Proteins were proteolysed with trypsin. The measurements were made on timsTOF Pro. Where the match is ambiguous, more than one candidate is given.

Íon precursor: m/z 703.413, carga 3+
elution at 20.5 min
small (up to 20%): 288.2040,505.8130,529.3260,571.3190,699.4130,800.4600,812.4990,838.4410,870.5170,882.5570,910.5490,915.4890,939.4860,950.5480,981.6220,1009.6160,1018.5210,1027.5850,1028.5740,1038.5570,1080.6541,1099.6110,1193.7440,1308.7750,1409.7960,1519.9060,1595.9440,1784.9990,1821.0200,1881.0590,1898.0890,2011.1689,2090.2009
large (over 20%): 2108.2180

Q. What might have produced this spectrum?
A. PILYRPVAVALDTKGPEIR
Posterior probability: 99%

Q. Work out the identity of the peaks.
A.
| m/z | ion |
|---|---|
| 288.2040 | y2 +IR |
| 571.3190 | y5 +GPE |
| 699.4130 | y6 +K |
| 800.4600 | y7 +T |
| 915.4890 | y8 +D |
| 1028.5740 | y9 +L |
| 1099.6110 | y10 +A |
| 1784.9990 | y16 |
| 1898.0890 | y17 +L |
| 2011.1689 | y18 +I |
| 910.5490 | b8 |
| 1009.6160 | b9 +V |
| 1080.6541 | b10 +A |
| 1193.7440 | b11 +L |
| 1308.7750 | b12 +D |
| 1821.0200 | b17 |
| 1881.0590 | y17-NH3 |
| 1519.9060 | b14-H2O |
| 882.5570 | a8 |
| 981.6220 | a9 |
| 2108.2180 | precursor |